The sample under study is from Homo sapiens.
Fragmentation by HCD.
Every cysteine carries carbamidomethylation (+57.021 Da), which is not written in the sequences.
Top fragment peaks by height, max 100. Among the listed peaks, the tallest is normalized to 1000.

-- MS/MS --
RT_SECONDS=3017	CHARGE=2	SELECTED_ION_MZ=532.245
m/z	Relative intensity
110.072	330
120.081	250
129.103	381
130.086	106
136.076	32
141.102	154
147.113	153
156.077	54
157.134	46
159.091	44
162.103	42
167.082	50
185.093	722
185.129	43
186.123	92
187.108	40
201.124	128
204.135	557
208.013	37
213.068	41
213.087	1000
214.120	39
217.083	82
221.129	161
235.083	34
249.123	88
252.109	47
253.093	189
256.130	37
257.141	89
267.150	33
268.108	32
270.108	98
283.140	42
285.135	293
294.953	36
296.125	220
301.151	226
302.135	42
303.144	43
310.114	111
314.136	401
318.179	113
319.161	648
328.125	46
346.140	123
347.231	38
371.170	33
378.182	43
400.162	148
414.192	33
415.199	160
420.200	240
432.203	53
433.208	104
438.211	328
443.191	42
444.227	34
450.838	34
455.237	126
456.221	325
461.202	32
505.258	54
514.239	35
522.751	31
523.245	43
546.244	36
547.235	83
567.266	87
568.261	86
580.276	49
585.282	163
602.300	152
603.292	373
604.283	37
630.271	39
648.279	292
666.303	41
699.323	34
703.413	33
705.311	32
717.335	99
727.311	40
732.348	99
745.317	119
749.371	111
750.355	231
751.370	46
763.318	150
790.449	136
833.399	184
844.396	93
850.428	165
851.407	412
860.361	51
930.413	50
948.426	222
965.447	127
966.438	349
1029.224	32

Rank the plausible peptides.
PDTFFHN[Deamidated]GK
Estimated confidence: 0.99
Runners-up: none

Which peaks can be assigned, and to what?
b2	213.087
a2	185.093
y3	319.161
y2	204.135
y7	851.407
b3	314.136
y1-H2O	129.103
y5	603.292
y8	966.438
H immonium	110.072
y4-H2O	438.211
y4	456.221
internal-FH	285.135
F immonium	120.081
y6	750.355
y3-H2O	301.151
y8-H2O	948.426
b3-H2O	296.125
internal-HN[Deamidated]	253.093
y7-H2O	833.399
internal-TF-CO	221.129
y1	147.113
internal-FHN[Deamidated]	400.162
internal-HN[Deamidated]G	310.114
y1-NH3	130.086
a4	433.208
y2-H2O	186.123
internal-FH-CO	257.141
internal-TF	249.123
internal-FFHN[Deamidated]	547.235
internal-DT	217.083
internal-FFH	432.203
b7	860.361
precursor-H2O++	523.245
b4-H2O	443.191
y3-NH3	302.135
y2-NH3	187.108
b4	461.202

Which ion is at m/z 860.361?
You are looking at b7 at m/z 860.361, which corresponds to the first 7 residues (PDTFFHN), charge 1+.